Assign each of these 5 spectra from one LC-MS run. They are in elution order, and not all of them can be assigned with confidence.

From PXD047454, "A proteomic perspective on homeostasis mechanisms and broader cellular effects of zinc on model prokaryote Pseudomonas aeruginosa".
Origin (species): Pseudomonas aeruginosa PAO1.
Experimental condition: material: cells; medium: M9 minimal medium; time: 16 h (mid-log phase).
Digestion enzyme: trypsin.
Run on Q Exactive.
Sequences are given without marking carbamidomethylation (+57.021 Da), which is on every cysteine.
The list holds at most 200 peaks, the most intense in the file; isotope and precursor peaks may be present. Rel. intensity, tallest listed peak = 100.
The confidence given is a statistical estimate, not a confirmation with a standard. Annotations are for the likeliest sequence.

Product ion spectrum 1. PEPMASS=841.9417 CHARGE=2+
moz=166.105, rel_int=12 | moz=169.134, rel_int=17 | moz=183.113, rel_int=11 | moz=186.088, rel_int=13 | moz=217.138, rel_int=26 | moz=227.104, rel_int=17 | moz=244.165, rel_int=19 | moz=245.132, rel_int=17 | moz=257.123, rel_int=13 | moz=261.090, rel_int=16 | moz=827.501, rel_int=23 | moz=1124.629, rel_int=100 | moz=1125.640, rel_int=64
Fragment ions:
mz,ion
244.165,y2
827.501,y8
1124.629,y11
245.132,b2
217.138,a2
186.088,AN internal
227.104,PE internal
261.090,ME internal
1125.640,y11 iso1
Shortlist:
1. LMEANPEAGIIQTAPK - 90%
Protein: Glucans biosynthesis glucosyltransferase H (opgH, Q9HUA6)

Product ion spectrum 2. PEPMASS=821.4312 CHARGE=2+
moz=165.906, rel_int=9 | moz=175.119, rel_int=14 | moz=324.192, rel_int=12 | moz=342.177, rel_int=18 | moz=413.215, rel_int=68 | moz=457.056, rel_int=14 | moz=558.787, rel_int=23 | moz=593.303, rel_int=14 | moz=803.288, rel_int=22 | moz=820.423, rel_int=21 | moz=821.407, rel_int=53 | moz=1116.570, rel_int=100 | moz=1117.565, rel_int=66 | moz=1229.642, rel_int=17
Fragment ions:
mz,ion
175.119,y1
593.303,y5
1116.570,y10
558.787,y10 2+
1229.642,y11
342.177,b3
413.215,b4
1117.565,y10 iso1
Shortlist:
1. NVQALPPTLDGYPTR - 90%
Protein: Probable ATP-binding component of ABC transporter (PA2812, Q9I031)

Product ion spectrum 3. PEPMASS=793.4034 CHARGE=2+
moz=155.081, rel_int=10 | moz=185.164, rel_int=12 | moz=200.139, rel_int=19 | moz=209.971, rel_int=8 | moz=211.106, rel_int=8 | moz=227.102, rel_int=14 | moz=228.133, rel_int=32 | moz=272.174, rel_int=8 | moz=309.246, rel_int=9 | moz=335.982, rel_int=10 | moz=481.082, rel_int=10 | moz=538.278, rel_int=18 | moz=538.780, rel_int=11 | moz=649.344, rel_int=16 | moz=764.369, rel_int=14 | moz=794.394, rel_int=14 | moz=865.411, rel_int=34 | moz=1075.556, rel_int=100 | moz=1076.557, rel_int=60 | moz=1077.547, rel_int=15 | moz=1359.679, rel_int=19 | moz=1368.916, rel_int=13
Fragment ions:
mz,ion
649.344,y6
764.369,y7
865.411,y8
1075.556,y10
538.278,y10 2+
228.133,b2
211.106,b2-NH3
200.139,a2
155.081,GP internal
227.102,PE internal
538.780,y10 2+ iso1
1076.557,y10 iso1
Shortlist:
1. NLGPEPLTDAFAGQR - 90%
Protein: Formamidopyrimidine-DNA glycosylase (mutM, Q9L7T2)

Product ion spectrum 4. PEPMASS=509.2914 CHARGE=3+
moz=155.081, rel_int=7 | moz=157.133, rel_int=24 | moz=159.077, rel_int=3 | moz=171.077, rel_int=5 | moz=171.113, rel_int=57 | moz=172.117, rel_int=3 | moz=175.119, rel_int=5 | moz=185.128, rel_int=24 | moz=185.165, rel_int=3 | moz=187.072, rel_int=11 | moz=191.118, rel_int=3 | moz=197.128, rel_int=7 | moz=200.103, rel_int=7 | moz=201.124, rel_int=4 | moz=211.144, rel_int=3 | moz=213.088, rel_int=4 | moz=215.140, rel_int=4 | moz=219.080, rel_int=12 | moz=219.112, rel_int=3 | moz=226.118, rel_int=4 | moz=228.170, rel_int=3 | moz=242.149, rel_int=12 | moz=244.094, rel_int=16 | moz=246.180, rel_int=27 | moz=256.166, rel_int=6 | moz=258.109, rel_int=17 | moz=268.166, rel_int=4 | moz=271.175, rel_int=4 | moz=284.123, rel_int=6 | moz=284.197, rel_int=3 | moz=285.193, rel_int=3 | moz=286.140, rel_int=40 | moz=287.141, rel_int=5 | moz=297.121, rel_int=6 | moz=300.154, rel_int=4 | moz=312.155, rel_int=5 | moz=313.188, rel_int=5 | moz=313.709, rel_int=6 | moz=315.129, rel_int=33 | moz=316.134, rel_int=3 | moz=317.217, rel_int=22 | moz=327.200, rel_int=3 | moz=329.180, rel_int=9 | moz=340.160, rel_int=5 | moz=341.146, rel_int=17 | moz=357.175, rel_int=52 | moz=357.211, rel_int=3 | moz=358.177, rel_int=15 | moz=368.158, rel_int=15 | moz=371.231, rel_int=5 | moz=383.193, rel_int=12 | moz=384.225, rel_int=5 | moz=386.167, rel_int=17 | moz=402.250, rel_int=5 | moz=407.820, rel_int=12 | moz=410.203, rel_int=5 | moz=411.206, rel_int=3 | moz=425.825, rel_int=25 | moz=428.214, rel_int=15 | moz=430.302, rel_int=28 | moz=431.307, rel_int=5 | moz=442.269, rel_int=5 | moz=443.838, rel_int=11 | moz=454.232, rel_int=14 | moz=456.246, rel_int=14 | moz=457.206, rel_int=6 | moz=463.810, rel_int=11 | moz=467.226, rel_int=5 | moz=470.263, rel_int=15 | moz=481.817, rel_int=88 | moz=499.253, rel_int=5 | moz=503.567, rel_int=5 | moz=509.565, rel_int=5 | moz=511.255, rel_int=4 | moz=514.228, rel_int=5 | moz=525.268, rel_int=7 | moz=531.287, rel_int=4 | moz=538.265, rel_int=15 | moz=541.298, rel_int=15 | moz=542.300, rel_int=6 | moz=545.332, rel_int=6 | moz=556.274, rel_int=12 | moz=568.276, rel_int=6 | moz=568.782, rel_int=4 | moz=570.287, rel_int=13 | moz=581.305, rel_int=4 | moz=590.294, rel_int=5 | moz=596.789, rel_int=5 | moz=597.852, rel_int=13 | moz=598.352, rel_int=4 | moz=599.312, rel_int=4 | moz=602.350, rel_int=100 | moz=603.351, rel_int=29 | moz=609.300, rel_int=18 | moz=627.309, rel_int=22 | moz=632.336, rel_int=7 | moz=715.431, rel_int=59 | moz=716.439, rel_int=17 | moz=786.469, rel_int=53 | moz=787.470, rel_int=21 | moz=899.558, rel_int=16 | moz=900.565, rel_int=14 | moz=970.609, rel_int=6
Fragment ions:
mz,ion
246.180,y2
317.217,y3
430.302,y4
545.332,y5
602.350,y6
715.431,y7
786.469,y8
899.558,y9
171.113,b2
242.149,b3
556.274,b7
627.309,b8
228.170,y2-H2O
467.226,b6-H2O
538.265,b7-H2O
609.300,b8-H2O
599.312,a8
200.103,AGA internal
244.094,GAD internal
256.166,AAL internal
258.109,ADA internal
284.197,LAV internal
286.140,LGD internal
300.154,DLA internal
313.188,LAGA internal
315.129,AGAD internal
327.200,AALA internal
357.175,ALGD internal
172.117,b2 iso1
287.141,LGD internal iso1
316.134,AGAD internal iso1
358.177,ALGD internal iso1
431.307,y4 iso1
603.351,y6 iso1
716.439,y7 iso1
787.470,y8 iso1
900.565,y9 iso1
Shortlist:
1. GLAGADAALALGDLAVK - 99%
Protein: Cytosol aminopeptidase (pepA, O68822)

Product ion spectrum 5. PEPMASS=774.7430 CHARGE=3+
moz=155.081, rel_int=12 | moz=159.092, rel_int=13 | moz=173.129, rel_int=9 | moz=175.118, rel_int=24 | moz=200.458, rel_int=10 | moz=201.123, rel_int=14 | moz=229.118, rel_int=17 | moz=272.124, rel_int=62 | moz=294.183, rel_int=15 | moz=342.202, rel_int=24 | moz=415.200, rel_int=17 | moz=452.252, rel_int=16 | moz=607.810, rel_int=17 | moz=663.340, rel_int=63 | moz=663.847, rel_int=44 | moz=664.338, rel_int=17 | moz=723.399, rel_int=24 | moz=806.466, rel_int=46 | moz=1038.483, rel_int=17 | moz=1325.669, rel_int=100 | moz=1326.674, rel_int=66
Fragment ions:
mz,ion
175.118,y1
806.466,y7
1325.669,y12
663.340,y12 2+
272.124,b3
155.081,PG internal
201.123,DL-CO internal
229.118,DL internal
342.202,DLL internal
159.092,imm W
663.847,y12 2+ iso1
1326.674,y12 iso1
Shortlist:
1. GDVVWDLLVPGMYAPNHAIVR - 60%